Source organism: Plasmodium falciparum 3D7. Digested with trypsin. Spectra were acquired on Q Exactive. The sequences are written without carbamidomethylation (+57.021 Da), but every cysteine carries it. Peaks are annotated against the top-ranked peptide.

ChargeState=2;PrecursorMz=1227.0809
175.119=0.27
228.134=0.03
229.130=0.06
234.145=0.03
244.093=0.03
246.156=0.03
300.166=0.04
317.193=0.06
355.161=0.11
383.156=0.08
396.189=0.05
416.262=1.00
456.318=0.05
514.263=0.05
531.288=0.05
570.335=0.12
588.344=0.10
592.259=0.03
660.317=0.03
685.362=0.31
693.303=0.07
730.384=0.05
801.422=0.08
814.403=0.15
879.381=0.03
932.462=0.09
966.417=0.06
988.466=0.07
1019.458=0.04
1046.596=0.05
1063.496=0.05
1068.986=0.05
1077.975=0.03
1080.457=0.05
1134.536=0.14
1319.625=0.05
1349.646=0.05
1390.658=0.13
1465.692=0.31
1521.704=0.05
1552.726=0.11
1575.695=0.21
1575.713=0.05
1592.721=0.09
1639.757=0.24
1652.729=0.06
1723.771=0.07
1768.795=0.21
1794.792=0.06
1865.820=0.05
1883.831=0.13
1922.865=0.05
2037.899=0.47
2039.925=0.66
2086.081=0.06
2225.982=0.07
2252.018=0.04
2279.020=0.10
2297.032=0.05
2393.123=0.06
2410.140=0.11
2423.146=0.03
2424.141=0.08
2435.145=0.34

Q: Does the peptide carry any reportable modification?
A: Nope.

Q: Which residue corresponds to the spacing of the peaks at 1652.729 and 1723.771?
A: The separation is 71.042, consistent with alanine (A) at residue mass 71.037.

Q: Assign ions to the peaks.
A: y1 at 175.119, y2 at 246.156, y3 at 317.193, y4 at 416.262, y5 at 531.288, y7 at 730.384, y8 at 801.422, y9 at 932.462, y10 at 1063.496, y11 at 1134.536, y14 at 1465.692, y15 at 1552.726, y16 at 1639.757, y17 at 1768.795, y18 at 1883.831, y19 at 2039.925, y20++ at 1077.975, y21 at 2225.982, b5 at 570.335, b6 at 685.362, b7 at 814.403, b9 at 988.466, b12 at 1319.625, b12++ at 660.317, b13 at 1390.658, b14 at 1521.704, b15 at 1652.729, b16 at 1723.771, b18 at 1922.865, b19 at 2037.899, b19++ at 1019.458, b20++ at 1068.986, b22 at 2279.020, y2-NH3 at 229.130, y3-NH3 at 300.166, y5-NH3 at 514.263, y18-H2O at 1865.820, internal QD at 244.093

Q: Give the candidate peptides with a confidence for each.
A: {"VKADRDESSPYAAMMAAQDVAAR": 0.99}